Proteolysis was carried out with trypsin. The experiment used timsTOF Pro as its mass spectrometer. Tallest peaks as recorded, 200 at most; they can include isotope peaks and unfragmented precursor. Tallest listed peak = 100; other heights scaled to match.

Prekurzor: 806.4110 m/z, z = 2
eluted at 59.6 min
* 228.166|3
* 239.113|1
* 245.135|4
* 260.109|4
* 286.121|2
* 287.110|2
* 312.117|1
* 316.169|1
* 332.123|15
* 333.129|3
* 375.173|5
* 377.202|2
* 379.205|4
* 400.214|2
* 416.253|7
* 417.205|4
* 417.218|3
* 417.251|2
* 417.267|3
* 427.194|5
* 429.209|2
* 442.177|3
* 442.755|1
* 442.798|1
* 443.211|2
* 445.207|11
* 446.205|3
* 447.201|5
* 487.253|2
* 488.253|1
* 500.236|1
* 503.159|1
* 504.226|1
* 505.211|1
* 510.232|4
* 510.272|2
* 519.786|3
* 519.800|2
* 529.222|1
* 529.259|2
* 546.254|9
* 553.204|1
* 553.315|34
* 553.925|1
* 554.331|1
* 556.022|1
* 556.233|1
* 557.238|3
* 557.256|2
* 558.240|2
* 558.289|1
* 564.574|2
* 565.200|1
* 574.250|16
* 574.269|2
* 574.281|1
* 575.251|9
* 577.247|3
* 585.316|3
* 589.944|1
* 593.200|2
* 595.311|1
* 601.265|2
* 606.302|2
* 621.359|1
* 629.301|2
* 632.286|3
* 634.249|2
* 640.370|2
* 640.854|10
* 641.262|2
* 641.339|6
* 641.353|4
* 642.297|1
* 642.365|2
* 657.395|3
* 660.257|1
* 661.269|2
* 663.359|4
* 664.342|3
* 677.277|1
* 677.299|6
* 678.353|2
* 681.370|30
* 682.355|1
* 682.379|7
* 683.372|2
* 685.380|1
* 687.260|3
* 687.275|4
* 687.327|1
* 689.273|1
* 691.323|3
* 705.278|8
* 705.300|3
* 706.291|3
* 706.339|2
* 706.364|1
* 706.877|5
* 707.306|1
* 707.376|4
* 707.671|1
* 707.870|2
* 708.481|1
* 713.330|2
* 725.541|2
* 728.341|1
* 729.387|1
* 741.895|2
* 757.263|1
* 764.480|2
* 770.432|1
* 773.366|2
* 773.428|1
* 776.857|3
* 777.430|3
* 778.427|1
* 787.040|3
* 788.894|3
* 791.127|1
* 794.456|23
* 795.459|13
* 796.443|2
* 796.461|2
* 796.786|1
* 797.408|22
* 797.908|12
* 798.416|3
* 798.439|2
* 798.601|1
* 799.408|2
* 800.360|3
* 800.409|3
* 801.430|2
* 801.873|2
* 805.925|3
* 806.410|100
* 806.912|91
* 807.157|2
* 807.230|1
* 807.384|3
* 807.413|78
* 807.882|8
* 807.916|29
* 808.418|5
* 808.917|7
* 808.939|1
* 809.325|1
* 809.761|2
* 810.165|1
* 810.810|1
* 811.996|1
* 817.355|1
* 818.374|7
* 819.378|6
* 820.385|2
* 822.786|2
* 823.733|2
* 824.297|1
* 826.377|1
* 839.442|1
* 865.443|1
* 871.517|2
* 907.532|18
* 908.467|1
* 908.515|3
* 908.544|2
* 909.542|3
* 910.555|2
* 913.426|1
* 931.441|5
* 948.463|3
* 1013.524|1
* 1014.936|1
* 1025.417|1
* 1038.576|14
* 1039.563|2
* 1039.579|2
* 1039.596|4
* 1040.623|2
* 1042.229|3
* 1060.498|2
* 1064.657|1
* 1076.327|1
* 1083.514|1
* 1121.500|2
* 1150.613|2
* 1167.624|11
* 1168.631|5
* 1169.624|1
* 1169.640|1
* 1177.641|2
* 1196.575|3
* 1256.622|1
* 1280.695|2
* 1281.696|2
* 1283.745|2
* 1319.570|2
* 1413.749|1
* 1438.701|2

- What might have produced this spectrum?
  EAMLEMLLQHQIR
Probability: 99%
Next best: n/a

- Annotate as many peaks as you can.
  332.123 b3 | 333.129 b3 isotope | 379.205 internal-LQH | 416.253 y3 | 427.194 b4-H2O | 445.207 b4 | 487.253 internal-LEML | 488.253 internal-LEML isotope | 505.211 internal-MLEM | 519.800 y8²⁺ | 546.254 a5 | 553.315 y4 | 556.233 b5-H2O | 574.250 b5 | 575.251 b5 isotope | 640.854 y10²⁺ | 641.353 y10²⁺ isotope | 664.342 y5-NH3 | 681.370 y5 | 682.379 y5 isotope | 687.275 b6-H2O | 705.300 b6 | 706.364 y11²⁺ | 741.895 y12²⁺ | 777.430 y6-NH3 | 778.427 y6-NH3 isotope | 794.456 y6 | 795.459 y6 isotope | 796.461 y6 2nd isotope | 797.408 p-H2O²⁺ | 797.908 p-H2O²⁺ isotope | 798.416 p-H2O²⁺ 2nd isotope | 800.360 b7-H2O | 806.410 p²⁺ | 806.912 p²⁺ isotope | 818.374 b7 | 819.378 b7 isotope | 820.385 b7 2nd isotope | 907.532 y7 | 913.426 b8-H2O | 931.441 b8 | 1038.576 y8 | 1039.579 y8 isotope | 1150.613 y9-NH3 | 1167.624 y9 | 1168.631 y9 isotope | 1169.624 y9 2nd isotope | 1169.640 y9 2nd isotope | 1196.575 b10 | 1280.695 y10 | 1281.696 y10 isotope

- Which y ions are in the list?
  y3, y4, y5, y6, y7, y8, y9, y10, y11 and y12.

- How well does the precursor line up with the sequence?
  m/z calculated: 806.4209. Resulting error: -12.3 ppm.